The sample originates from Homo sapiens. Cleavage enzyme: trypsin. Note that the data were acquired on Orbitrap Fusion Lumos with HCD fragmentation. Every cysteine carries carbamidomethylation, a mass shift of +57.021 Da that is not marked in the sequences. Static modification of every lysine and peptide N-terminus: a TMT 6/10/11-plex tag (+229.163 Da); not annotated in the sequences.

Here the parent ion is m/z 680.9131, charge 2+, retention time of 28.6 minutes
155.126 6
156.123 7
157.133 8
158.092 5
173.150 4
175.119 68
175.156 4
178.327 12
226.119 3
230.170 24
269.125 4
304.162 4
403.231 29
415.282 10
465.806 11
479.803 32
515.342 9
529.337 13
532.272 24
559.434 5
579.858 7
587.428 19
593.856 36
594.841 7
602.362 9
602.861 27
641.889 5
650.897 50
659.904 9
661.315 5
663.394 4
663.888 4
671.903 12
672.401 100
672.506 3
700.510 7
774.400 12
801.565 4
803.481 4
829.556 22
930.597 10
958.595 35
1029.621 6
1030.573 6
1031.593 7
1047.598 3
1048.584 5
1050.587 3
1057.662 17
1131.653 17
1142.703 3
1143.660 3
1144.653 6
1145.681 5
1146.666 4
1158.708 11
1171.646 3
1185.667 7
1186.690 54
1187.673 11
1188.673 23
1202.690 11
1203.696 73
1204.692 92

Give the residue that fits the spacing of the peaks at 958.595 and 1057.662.
The peaks are 99.067 apart, matching valine (V) with residue mass 99.068.

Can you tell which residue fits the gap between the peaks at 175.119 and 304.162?
They sit 129.043 apart, and that matches glutamate (E) (residue mass 129.043).

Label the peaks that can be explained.
158.092: y(1)-NH3, 175.119: y(1), 230.170: tag ion, 304.162: y(2), 403.231: y(3), 479.803: b(4)++, 529.337: b(5)++, 532.272: y(4), 559.434: a(1), 587.428: b(1), 593.856: b(6)++, 661.315: y(5), 671.903: precursor-H2O++, 672.401: precursor-NH3++, 700.510: b(2), 774.400: y(6), 801.565: a(3), 829.556: b(3), 930.597: a(4), 958.595: b(4), 1057.662: b(5)

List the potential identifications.
KLEEVER, 0.99

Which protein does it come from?
Kinesin-like protein KIF20B (KIF20B, Q96Q89), residues 1398 to 1404; number of other genes with the same peptide: 1.